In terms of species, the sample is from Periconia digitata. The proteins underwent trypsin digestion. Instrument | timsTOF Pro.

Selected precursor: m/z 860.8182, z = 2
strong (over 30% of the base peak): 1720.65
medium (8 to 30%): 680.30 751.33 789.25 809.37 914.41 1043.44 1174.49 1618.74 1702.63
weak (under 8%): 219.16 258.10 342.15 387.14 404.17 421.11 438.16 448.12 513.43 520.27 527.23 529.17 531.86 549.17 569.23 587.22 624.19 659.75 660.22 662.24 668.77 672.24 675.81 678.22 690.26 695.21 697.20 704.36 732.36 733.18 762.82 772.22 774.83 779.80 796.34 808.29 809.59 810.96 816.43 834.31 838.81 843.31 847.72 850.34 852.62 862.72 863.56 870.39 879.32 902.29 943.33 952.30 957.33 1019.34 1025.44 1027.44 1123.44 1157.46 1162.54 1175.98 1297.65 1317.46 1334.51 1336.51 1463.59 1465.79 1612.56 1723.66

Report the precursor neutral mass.
Neutral mass: 1719.622 Da; formula: (m/z − 1.00728) × 2.

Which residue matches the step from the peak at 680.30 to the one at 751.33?
Measured gap 71.03 versus residue mass 71.04: a match to alanine (A).

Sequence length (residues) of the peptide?
Length: 14 residues.

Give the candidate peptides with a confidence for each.
EQEC(cam)MEYAC(cam)SNTAK, 99%

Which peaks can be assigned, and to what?
258.10: b2 | 421.11: internal-EC(cam)M | 520.27: y5 | 529.17: b4-H2O | 549.17: internal-QEC(cam)M | 678.22: b5 | 680.30: y6 | 751.33: y7 | 789.25: b6-H2O | 914.41: y8 | 952.30: b7-H2O | 1025.44: y9-H2O | 1043.44: y9 | 1157.46: y10-NH3 | 1174.49: y10 | 1334.51: y11 | 1720.65: p

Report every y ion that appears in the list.
y5, y6, y7, y8, y9, y10 and y11.